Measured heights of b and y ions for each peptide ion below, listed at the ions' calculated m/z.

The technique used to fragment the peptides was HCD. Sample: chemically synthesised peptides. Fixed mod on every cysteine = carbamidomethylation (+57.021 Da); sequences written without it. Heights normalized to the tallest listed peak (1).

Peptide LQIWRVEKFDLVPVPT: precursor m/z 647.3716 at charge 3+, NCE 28
925.525|0.050 (b7);862.498|0.230 (b14^2+);812.964|0.150 (b13^2+);796.483|0.020 (b6);764.438|0.100 (b12^2+);714.904|0.020 (b11^2+);700.401|0.010 (y12^2+);697.414|0.010 (b5);658.362|0.020 (b10^2+);413.239|0.020 (y4);
355.234|0.030 (b3);242.150|0.110 (b2);217.118|1.000 (y2)

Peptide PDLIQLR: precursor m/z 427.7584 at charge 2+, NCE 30
757.457|1.000 (y6);642.430|0.560 (y5);529.346|0.310 (y4);439.255|0.020 (b4);416.262|0.240 (y3);326.171|0.170 (b3);288.203|0.050 (y2);213.087|0.410 (b2);175.119|0.140 (y1)

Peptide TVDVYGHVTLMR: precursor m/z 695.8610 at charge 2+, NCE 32
1289.667|0.020 (y11);1190.599|0.700 (y10);1075.572|0.200 (y9);976.503|1.000 (y8);972.479|0.010 (b9);871.431|0.040 (b8);813.440|0.910 (y7);772.362|0.060 (b7);756.419|0.280 (y6);645.337|0.090 (y11^2+);
619.360|0.260 (y5);595.803|0.440 (y10^2+);578.282|0.020 (b5);538.289|0.180 (y9^2+);520.291|0.290 (y4);488.755|0.260 (y8^2+);419.243|0.060 (y3);415.219|0.150 (b4);407.224|0.130 (y7^2+);378.713|0.150 (y6^2+);
316.150|0.960 (b3);306.159|0.060 (y2);201.123|0.400 (b2);175.119|0.170 (y1)

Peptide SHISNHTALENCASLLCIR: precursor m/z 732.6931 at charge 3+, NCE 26
1419.708|0.060 (y12);1348.671|0.080 (y11);1235.587|0.200 (y10);1204.571|0.090 (b11);1106.545|0.320 (y9);1090.528|0.170 (b10);992.502|0.330 (y8);986.491|0.450 (y17^2+);961.485|0.170 (b9);929.949|0.250 (y16^2+);
874.923|0.070 (b16^2+);848.401|0.130 (b8);832.471|0.710 (y7);829.411|0.020 (y14^2+);818.381|0.090 (b15^2+);777.364|0.060 (b7);761.839|0.260 (b14^2+);761.434|1.000 (y6);718.323|0.290 (b13^2+);682.804|0.520 (b12^2+);
676.316|0.080 (b6);674.402|0.320 (y5);618.297|0.020 (y10^2+);602.789|0.420 (b11^2+);561.318|0.550 (y4);553.776|0.090 (y9^2+);545.767|0.470 (b10^2+);539.257|0.020 (b5);496.754|0.070 (y8^2+);481.246|0.340 (b9^2+);
448.234|0.420 (y3);424.704|0.470 (b8^2+);389.186|0.150 (b7^2+);338.662|0.060 (b6^2+);338.182|0.270 (b3);288.203|0.100 (y2);225.098|0.710 (b2);175.119|0.140 (y1)

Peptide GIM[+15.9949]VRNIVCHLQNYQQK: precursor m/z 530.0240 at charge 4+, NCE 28
921.479|0.030 (y7);808.395|0.060 (y6);776.398|0.010 (b13^2+);772.886|0.040 (y12^2+);687.361|0.030 (b6);680.336|0.040 (y5);659.322|0.090 (y10^2+);649.661|1.000 (y15^3+);609.788|0.070 (y9^2+);600.649|0.200 (y14^3+);
567.627|0.050 (y13^3+);318.148|0.030 (b3);275.171|0.020 (y2);171.113|0.090 (b2);147.113|0.040 (y1)

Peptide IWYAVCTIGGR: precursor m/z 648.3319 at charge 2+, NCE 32
1182.572|0.060 (y10);996.493|1.000 (y9);833.430|0.550 (y8);762.393|0.320 (y7);663.324|0.350 (y6);591.790|0.010 (y10^2+);534.271|0.050 (b4);503.294|0.090 (y5);463.234|0.110 (b3);402.246|0.040 (y4);
300.171|0.540 (b2);289.162|0.090 (y3);232.140|0.030 (y2);175.119|0.040 (y1)

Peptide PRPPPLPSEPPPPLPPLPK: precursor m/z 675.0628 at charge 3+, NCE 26
1268.725|0.020 (y12);1068.584|0.030 (b10);1052.650|0.170 (y10);971.531|0.540 (b9);955.598|0.170 (y9);885.514|0.050 (y17^2+);858.545|0.160 (y8);842.488|0.030 (b8);761.492|0.050 (y7);683.392|0.060 (y13^2+);
658.404|0.220 (b6);631.848|0.030 (b12^2+);583.322|0.070 (b11^2+);551.355|0.040 (y5);534.795|0.150 (b10^2+);526.829|1.000 (y10^2+);486.269|0.130 (b9^2+);478.302|0.180 (y9^2+);429.776|0.110 (y8^2+);421.748|0.020 (b8^2+);
378.232|0.030 (b7^2+);273.163|0.020 (b5^2+);254.161|0.100 (b2);244.166|0.050 (y2);147.113|0.020 (y1)

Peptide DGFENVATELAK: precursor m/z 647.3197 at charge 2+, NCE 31
1121.584|0.020 (y10);974.515|0.370 (y9);845.473|0.480 (y8);731.430|0.280 (y7);662.278|0.090 (b6);632.361|1.000 (y6);563.210|0.050 (b5);561.324|0.270 (y5);460.277|0.120 (y4);449.167|0.100 (b4);
331.234|0.170 (y3);320.124|0.270 (b3);218.150|0.180 (y2);173.056|0.070 (b2);147.113|0.090 (y1)

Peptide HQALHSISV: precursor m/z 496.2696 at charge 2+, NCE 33
854.473|0.020 (y8);787.421|0.010 (b7);726.414|0.020 (y7);674.337|0.140 (b6);587.305|0.130 (b5);542.293|0.050 (y5);450.246|0.310 (b4);437.730|0.110 (b8^2+);394.214|0.080 (b7^2+);337.672|1.000 (b6^2+);
337.162|0.070 (b3);318.202|0.010 (y3);294.156|0.700 (b5^2+);266.125|0.150 (b2);205.118|0.230 (y2);118.086|0.030 (y1)

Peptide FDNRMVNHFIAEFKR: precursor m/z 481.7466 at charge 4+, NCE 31
1014.457|0.050 (b8);910.515|0.180 (y7);877.398|0.230 (b7);763.446|0.440 (y6);737.848|0.120 (b12^2+);696.366|0.010 (y11^2+);673.327|0.160 (b11^2+);664.287|0.120 (b5);650.362|0.870 (y5);637.809|0.190 (b10^2+);
630.846|0.030 (y10^2+);592.970|0.820 (y14^3+);581.267|0.430 (b9^2+);579.325|0.340 (y4);554.628|0.370 (y13^3+);533.247|0.090 (b4);524.290|0.290 (y8^2+);516.614|0.010 (y12^3+);507.732|0.850 (b8^2+);464.580|0.010 (y11^3+);
455.761|0.310 (y7^2+);450.282|0.420 (y3);439.203|0.020 (b7^2+);425.541|0.010 (b10^3+);387.847|0.050 (b9^3+);382.227|0.140 (y6^2+);349.863|0.210 (y8^3+);338.824|0.030 (b8^3+);332.647|0.030 (b5^2+);325.685|0.120 (y5^2+);
303.214|0.340 (y2);290.166|0.010 (y4^2+);267.127|0.070 (b4^2+);263.103|0.100 (b2);225.645|1.000 (y3^2+);175.119|0.370 (y1)